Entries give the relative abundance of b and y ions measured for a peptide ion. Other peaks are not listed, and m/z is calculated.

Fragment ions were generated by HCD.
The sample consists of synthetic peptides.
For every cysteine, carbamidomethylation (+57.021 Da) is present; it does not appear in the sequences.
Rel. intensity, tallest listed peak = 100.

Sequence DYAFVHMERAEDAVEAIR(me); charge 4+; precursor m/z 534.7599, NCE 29
187.132/1 = y3++
189.135/9 = y1
279.098/11 = b2
302.219/6 = y2
350.135/5 = b3
373.256/14 = y3
502.298/30 = y4
514.256/41 = y13+++
547.279/15 = y14+++
572.309/2 = y10++
596.302/22 = y15+++
601.367/2 = y5
619.981/100 = y16+++
636.831/6 = y11++
672.404/3 = y6
702.351/32 = y12++
732.814/16 = b12++
733.330/10 = b6
768.333/18 = b13++
770.880/37 = y13++
787.431/2 = y7
820.415/13 = y14++

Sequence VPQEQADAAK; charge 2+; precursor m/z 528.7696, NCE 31
147.113/5 = y1
197.128/4 = b2
218.150/2 = y2
289.187/6 = y3
404.214/2 = y4
430.709/2 = y8++
454.230/1 = b4
475.251/3 = y5
479.235/100 = y9++
603.310/4 = y6
732.352/15 = y7
768.352/2 = b7
839.389/1 = b8
860.411/13 = y8
957.464/7 = y9

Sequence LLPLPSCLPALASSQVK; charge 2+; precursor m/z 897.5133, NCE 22
227.175/3 = b2
324.228/6 = b3
437.312/7 = b4
619.341/1 = y6
679.361/26 = y13++
784.429/100 = y15++
840.971/3 = y16++
894.512/2 = b8
900.515/5 = y9
1013.599/1 = y10
1357.714/22 = y13
1567.851/2 = y15

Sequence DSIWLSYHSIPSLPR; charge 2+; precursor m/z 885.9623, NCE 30
175.119/4 = y1
203.066/3 = b2
272.172/19 = y2
316.150/23 = b3
385.256/3 = y3
453.761/9 = y8++
472.288/3 = y4
502.230/29 = b4
535.293/3 = y9++
569.341/100 = y5
578.809/11 = y10++
615.314/10 = b5
635.351/17 = y11++
682.425/16 = y6
702.346/5 = b6
728.391/43 = y12++
769.457/51 = y7
784.933/6 = y13++
828.449/9 = y14++
865.409/1 = b7
906.516/64 = y8
1002.468/11 = b8
1069.579/33 = y9
1089.500/14 = b9
1156.611/79 = y10
1202.584/12 = b10
1269.695/35 = y11
1455.774/15 = y12
1499.753/2 = b13

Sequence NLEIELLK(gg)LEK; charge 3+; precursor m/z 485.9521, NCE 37
147.113/40 = y1
228.134/48 = b2
276.155/32 = y2
316.192/1 = y4++
357.177/41 = b3
372.734/4 = y5++
389.239/68 = y3
429.276/3 = y6++
470.261/12 = b4
599.304/8 = b5
631.377/100 = y4
744.461/53 = y5
857.545/33 = y6
986.588/26 = y7
1099.672/3 = y8
1228.715/1 = y9

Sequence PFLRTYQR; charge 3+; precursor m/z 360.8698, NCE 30
175.119/13 = y1
245.128/2 = b2
303.178/2 = y2
362.198/3 = y5++
418.741/28 = y6++
466.241/4 = y3
492.275/100 = y7++
567.289/11 = y4

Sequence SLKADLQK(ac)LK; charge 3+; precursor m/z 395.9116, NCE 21
147.113/14 = y1
201.123/21 = b2
215.655/4 = y3++
258.145/10 = b5++
260.197/28 = y2
279.684/6 = y4++
314.687/9 = b6++
336.226/5 = y5++
378.716/7 = b7++
400.255/9 = b4
429.258/1 = y7++
430.302/90 = y3
463.769/12 = b8++
493.306/100 = y8++
515.282/73 = b5
549.848/21 = y9++
558.361/47 = y4
628.366/30 = b6
671.445/2 = y5
756.425/9 = b7
786.472/4 = y6
857.509/6 = y7